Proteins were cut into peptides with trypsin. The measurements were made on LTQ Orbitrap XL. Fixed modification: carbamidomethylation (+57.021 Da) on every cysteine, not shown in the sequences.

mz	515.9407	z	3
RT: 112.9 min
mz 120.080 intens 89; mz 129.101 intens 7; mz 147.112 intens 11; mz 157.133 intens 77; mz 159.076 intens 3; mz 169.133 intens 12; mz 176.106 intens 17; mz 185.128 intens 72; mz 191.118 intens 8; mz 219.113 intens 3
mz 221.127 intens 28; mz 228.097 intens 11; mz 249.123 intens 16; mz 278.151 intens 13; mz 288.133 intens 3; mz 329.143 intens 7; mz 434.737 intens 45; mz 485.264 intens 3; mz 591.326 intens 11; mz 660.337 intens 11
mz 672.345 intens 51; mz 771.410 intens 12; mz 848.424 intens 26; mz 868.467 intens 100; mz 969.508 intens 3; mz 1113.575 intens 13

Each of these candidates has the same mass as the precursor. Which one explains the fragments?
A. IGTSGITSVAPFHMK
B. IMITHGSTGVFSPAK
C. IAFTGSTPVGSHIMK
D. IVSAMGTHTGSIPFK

Answer: C, IAFTGSTPVGSHIMK.

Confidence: confident
Fragment annotation:
m/z 147.11: y_1
m/z 278.15: y_2
m/z 672.35: y_6
m/z 771.41: y_7
m/z 868.47: y_8
m/z 434.74: y_8²⁺
m/z 969.51: y_9
m/z 485.26: y_9²⁺
m/z 1113.58: y_11
m/z 185.13: b_2
m/z 129.10: y_1-H2O
m/z 660.34: b_7-H2O
m/z 157.13: a_2
m/z 159.08: int TG
m/z 191.12: int AF-CO
m/z 219.11: int AF
m/z 221.13: int FT-CO
m/z 249.12: int FT
m/z 591.33: int PVGSHI
m/z 120.08: F immonium